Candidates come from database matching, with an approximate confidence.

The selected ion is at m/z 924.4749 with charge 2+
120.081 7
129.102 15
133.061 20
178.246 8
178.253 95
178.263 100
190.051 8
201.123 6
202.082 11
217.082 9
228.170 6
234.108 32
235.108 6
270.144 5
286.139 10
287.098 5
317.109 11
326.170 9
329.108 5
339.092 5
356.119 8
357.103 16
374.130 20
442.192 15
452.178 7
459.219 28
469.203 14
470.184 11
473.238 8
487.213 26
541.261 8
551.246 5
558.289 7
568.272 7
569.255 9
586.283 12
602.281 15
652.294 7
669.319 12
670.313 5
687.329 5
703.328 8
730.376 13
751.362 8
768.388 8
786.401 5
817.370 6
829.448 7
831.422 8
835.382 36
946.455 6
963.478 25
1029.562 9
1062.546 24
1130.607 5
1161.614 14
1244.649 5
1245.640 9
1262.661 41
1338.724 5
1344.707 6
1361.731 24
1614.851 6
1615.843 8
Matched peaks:
mz,ion
133.061,y1 +N
234.108,y2 +T
835.382,y7
963.478,y8 +K
1062.546,y9 +V
1161.614,y10 +V
1262.661,y11 +T
1361.731,y12 +V
202.082,b2 +SN
317.109,b3 +D
374.130,b4 +G
487.213,b5 +L
586.283,b6 +V
687.329,b7 +T
786.401,b8 +V
1338.724,b13
217.082,y2-NH3
817.370,y7-H2O
946.455,y8-NH3
473.238,y8-H2O^2+
1244.649,y11-H2O
1245.640,y11-NH3
1344.707,y12-NH3
356.119,b4-H2O
357.103,b4-NH3
469.203,b5-H2O
470.184,b5-NH3
568.272,b6-H2O
569.255,b6-NH3
669.319,b7-H2O
768.388,b8-H2O
459.219,a5
558.289,a6
201.123,int. VT
228.170,int. VK
286.139,int. DGL
287.098,int. NDG
326.170,int. PID
602.281,int. PIDFE
703.328,int. PIDFET
120.081,immonium F
What it could be:
  SNDGLVTVVKPIDFETN [0.99]
Modified residues: none; Calculated monoisotopic mass: 1846.9313 Da; Protein match: Cadherin-2 (CDH2, P19022); Location: 439-455; Protein's organism: Homo sapiens; Stretches of unproven order: S1-N2, P11-D13, F14-E15

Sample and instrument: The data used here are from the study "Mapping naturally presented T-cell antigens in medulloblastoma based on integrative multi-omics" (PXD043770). The origin of the sample is Homo sapiens. Immunopeptidomics atlas of medulloblastoma: HLA class I and class II peptides were immunoprecipitated from tumors of patients and sequenced by LC-MS/MS to find tumor-associated antigens, compared against a benign immunopeptidome database and integrated with transcriptomic and epigenetic data. Each tumor gives HLA class I and, for some, class II eluates, often with repeated injections. Experimental condition: material: brain tumor tissue; clinical group: medulloblastoma; extract: HLA class II immunoprecipitation (Tü39 and L243). Proteolytic digestion was not part of the sample preparation. Instrument and fragmentation method: Orbitrap Fusion Lumos, HCD.